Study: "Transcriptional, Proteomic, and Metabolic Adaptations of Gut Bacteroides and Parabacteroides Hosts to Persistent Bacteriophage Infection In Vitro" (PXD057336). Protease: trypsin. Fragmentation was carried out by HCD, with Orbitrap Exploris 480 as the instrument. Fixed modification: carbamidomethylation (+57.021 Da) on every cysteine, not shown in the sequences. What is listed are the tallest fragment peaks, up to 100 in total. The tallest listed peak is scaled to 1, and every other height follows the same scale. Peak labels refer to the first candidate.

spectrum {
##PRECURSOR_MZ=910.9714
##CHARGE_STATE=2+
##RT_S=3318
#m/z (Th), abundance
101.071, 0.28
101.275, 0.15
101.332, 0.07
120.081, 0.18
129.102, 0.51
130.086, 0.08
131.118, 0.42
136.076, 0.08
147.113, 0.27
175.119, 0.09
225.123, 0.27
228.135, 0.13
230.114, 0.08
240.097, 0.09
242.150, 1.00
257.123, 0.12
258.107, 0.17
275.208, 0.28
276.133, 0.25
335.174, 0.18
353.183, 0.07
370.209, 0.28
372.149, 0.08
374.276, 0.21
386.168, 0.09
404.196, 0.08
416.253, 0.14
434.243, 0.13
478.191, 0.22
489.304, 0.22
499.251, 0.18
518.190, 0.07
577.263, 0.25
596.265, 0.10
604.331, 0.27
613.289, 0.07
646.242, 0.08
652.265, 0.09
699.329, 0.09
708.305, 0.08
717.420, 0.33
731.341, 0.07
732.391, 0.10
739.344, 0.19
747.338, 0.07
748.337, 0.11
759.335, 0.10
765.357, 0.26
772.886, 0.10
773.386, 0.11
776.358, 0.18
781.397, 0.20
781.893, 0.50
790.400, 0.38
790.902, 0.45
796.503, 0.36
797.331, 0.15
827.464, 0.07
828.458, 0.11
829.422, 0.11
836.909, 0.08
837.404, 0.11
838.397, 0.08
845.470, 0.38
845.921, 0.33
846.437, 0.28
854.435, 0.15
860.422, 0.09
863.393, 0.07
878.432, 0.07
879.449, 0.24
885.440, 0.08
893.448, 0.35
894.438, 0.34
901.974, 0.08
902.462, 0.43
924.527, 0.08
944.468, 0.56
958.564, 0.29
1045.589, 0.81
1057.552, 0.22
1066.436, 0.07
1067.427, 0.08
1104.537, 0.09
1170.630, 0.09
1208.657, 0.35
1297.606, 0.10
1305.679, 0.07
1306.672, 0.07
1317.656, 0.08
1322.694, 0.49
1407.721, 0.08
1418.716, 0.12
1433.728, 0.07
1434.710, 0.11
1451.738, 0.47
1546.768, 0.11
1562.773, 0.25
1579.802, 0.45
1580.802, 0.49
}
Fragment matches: {"101.071": "Imm-Q", "129.102": "y1-H2O", "130.086": "y1-NH3", "136.076": "Imm-Y", "147.113": "y1", "225.123": "b2-NH3", "230.114": "internal QE-CO", "240.097": "internal QE-H2O", "242.150": "b2", "257.123": "internal QQ", "258.107": "internal QE", "275.208": "y2", "353.183": "b3-NH3", "370.209": "b3", "372.149": "internal QEN", "374.276": "y3", "386.168": "internal QQE", "489.304": "y4", "499.251": "b4", "596.265": "b5-NH3", "604.331": "y5", "613.289": "b5", "717.420": "y6", "759.335": "b6-NH3", "776.358": "b6", "781.397": "y13-H2O 2+", "781.893": "y13-NH3 2+", "790.400": "y13 2+", "790.902": "y13 2+ isotope", "827.464": "y7-H2O", "845.470": "y7", "845.921": "y14-NH3 2+", "854.435": "y14 2+", "863.393": "b7", "901.974": "p-H2O 2+", "902.462": "p-NH3 2+", "958.564": "y8", "1045.589": "y9", "1104.537": "b9", "1208.657": "y10", "1305.679": "y11-NH3", "1306.672": "y11-NH3 isotope", "1322.694": "y11", "1433.728": "y12-H2O", "1434.710": "y12-NH3", "1451.738": "y12", "1562.773": "y13-NH3", "1579.802": "y13", "1580.802": "y13 isotope"}
Likeliest peptide: LQQENYSLQLDDVKK
Assignment confidence: 0.99
Other possibilities: n/a
Modified residues: none; Molecular formula: C79H129N21O28; Calculated mass: 1819.9316 Da; Mass error: -1.8 ppm; Intensity explained: 62%; Bonds covered: 14 of 14; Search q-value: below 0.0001; Order not shown by the fragments: none